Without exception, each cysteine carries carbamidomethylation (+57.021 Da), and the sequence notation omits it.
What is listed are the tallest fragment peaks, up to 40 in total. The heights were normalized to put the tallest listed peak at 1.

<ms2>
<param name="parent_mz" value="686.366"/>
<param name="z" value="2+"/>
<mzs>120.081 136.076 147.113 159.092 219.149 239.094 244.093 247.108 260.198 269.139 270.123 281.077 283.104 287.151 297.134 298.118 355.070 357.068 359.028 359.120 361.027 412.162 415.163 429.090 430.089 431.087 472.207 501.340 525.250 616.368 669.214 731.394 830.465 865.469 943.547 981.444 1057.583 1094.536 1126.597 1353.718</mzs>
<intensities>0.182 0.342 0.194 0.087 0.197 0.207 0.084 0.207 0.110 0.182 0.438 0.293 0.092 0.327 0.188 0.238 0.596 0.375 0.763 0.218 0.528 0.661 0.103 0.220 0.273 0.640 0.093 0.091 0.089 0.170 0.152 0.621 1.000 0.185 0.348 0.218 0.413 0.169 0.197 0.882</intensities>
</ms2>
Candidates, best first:
1. QWNLVDDQLLK	99%
PTMs: none
Matched intensity: 42%
Backbone bonds with an ion: 8 of 10
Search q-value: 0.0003
Observed mass: 1370.717 Da
Fragment ions: 147.113 [y1], 260.198 [y2], 501.340 [y4], 616.368 [y5], 731.394 [y6], 830.465 [y7], 943.547 [y8], 1057.583 [y9], 297.134 [b2-H2O], 298.118 [b2-NH3], 412.162 [b3-NH3], 525.250 [b4-NH3], 981.444 [b8-H2O], 1094.536 [b9-H2O], 287.151 [a2], 359.120 [internal-DDQ], 472.207 [internal-DDQL], 159.092 [immonium W]

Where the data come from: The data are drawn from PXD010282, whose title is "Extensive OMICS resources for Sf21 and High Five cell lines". Species in the dataset: Spodoptera frugiperda and Trichoplusia ni. Recorded for this sample: strain: High Five; material: cells; extract: tryptic peptides, high pH reversed-phase prefractionated; method: MaxQuant Andromeda peak list, HCD FTMS. The protease used was trypsin. Multiply charged fragments may be listed at their singly charged m/z, since the data were charge-deconvoluted.